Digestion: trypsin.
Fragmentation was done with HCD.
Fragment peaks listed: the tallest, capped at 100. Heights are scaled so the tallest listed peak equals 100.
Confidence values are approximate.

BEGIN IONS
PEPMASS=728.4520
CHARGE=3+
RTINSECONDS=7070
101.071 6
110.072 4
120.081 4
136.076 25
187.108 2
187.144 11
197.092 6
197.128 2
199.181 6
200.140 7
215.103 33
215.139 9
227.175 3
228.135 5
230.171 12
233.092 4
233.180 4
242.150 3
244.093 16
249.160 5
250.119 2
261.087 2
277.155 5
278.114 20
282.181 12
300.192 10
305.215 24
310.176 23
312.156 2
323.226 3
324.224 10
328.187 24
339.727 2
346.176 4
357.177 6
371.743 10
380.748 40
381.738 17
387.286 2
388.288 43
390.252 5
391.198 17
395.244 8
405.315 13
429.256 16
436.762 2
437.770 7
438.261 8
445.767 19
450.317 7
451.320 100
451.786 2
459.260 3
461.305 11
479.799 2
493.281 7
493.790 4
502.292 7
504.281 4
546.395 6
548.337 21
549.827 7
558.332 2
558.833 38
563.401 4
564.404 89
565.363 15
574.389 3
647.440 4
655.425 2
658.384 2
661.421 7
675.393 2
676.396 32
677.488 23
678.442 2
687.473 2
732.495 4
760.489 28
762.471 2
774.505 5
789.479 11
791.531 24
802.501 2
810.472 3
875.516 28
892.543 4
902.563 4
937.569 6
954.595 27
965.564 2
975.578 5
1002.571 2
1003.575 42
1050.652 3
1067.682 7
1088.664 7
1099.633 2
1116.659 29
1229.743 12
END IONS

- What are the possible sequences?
  [Acetyl]-ATLK[TMTpro]DQLIYNLLK[TMTpro] (confidence 99%)

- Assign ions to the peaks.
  {"immonium Q": 101.071, "immonium Y": 136.076, "a2": 187.108, "internal-TL-CO": 187.144, "b2-H2O": 197.092, "internal-TL-H2O": 197.128, "internal-LI-CO": 199.181, "internal-NL-CO": 200.140, "b2": 215.103, "internal-TL": 215.139, "internal-LI": 227.175, "internal-NL": 228.135, "internal-QL": 242.150, "internal-DQ": 244.093, "internal-IY-CO": 249.160, "internal-YN-CO": 250.119, "internal-IY": 277.155, "internal-YN": 278.114, "a3": 300.192, "tag ion": 305.215, "b3-H2O": 310.176, "b3": 328.187, "internal-DQL": 357.177, "b4-H2O^2": 371.743, "b4^2": 380.748, "internal-IYN": 391.198, "b5-H2O^2": 429.256, "b5^2": 438.261, "y1": 451.320, "b6-H2O^2": 493.281, "b6^2": 502.292, "internal-LIYN": 504.281, "y2-H2O": 546.395, "internal-K[TMTpro]D": 548.337, "b7-H2O^2": 549.827, "b7^2": 558.833, "y2": 564.404, "internal-TLK[TMTpro]": 647.440, "internal-LK[TMTpro]D": 661.421, "internal-K[TMTpro]DQ": 676.396, "y3": 677.488, "a4": 732.495, "b4": 760.489, "internal-TLK[TMTpro]D": 762.471, "y4-NH3": 774.505, "internal-LK[TMTpro]DQ": 789.479, "y4": 791.531, "b11^2": 810.472, "b5": 875.516, "y5-NH3": 937.569, "y5": 954.595, "a6": 975.578, "b6": 1003.575, "y6-NH3": 1050.652, "y6": 1067.682, "a7": 1088.664, "b7-NH3": 1099.633, "b7": 1116.659, "b8": 1229.743}